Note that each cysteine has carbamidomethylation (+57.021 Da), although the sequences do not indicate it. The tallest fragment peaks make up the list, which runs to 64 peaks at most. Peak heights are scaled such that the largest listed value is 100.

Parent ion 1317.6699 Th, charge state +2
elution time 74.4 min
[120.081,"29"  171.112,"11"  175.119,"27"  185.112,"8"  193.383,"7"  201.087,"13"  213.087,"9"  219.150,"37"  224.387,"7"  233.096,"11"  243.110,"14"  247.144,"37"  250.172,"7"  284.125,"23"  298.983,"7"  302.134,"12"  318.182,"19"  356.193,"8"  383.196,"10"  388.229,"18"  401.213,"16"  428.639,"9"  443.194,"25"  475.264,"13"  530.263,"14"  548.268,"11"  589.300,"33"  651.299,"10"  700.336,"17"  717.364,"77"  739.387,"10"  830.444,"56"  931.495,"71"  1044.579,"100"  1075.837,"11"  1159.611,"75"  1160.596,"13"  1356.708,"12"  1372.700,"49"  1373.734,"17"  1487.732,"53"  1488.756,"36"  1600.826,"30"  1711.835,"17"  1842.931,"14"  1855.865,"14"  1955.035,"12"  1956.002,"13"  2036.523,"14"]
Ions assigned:
y1 175.119
y4 388.229
y5 475.264
y6 589.300
y7 717.364
y8 830.444
y9 931.495
y10 1044.579
y11 1159.611
y13 1372.700
y14 1487.732
y15 1600.826
y17 1842.931
y18 1956.002
b2 247.144
b3 318.182
b5 548.268
y7-NH3 700.336
y16-NH3 1711.835
b5-H2O 530.263
a2 219.150
int(VA) 171.112
int(AE) 201.087
int(TM) 233.096
int(NQ) 243.110
int(AET-H2O) 284.125
int(AET) 302.134
int(LNQ) 356.193
Imm-F 120.081
Assignment: FVAETMLNQLDNVDLTIQNSGGVR
How sure: 0.99
Molecular formula: C112H184N32O39S
Backbone bonds with an ion: 17 of 23
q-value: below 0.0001
Source protein: NAD nucleotidase (nadN, A0AAE6ISJ6)
Order not fixed by the main ion series: F1-V2, E4-T5, N8-Q9, N12-V13, G21-V23

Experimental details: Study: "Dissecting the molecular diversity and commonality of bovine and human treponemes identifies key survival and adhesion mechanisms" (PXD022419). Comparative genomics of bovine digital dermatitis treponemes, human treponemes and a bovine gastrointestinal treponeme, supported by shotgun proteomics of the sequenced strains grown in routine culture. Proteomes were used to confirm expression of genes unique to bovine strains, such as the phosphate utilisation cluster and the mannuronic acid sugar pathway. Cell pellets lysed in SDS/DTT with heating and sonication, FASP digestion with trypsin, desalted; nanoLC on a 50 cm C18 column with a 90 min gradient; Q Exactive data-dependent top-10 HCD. Sample details: material: cell pellet. Peptides were generated by digestion with trypsin. For these measurements the instrument was Q Exactive.